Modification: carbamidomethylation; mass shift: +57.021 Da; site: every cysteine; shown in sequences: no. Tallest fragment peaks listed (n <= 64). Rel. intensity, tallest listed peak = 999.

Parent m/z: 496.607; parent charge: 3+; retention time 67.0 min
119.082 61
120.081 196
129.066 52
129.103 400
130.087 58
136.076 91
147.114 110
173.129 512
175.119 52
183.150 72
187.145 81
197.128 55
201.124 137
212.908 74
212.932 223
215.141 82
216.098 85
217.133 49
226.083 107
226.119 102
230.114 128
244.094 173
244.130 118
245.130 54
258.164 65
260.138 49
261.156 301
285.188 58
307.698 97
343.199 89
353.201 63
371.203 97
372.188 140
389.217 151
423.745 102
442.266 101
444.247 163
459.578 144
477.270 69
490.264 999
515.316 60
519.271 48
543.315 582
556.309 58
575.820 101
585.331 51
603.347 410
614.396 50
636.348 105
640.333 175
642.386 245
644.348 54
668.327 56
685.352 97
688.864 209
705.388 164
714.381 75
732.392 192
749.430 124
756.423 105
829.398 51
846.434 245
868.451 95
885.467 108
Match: SLKDVVNELTQNK
Conf.: high, 99%
PTMs: none
Bond coverage: 10 of 12
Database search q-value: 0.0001
Taxon: Danio rerio
Explained peaks:
- y1-H2O, 129.103
- y1-NH3, 130.087
- y1, 147.114
- a2, 173.129
- internal-LT-CO, 187.145
- internal-LT-H2O, 197.128
- b2, 201.124
- internal-LT, 215.141
- internal-NE-CO, 216.098
- internal-NE-H2O, 226.083
- internal-TQ, 230.114
- internal-NE, 244.094
- y2-NH3, 244.130
- y2, 261.156
- internal-KDV, 343.199
- y3-H2O, 371.203
- y3-NH3, 372.188
- y3, 389.217
- internal-KDVV, 442.266
- b4, 444.247
- y4, 490.264
- a5, 515.316
- b5, 543.315
- y5-H2O, 585.331
- y5, 603.347
- b6, 642.386
- y11++, 644.348
- y6-H2O, 714.381
- y6, 732.392
- b7, 756.423
- y7, 846.434
- b8-NH3, 868.451
- b8, 885.467

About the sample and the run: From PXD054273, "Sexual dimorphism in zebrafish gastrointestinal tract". Material from Danio rerio was analysed. Recorded for this sample: material: gastrointestinal tract. The protease used was trypsin. MS/MS on Q Exactive HF, fragmentation by HCD.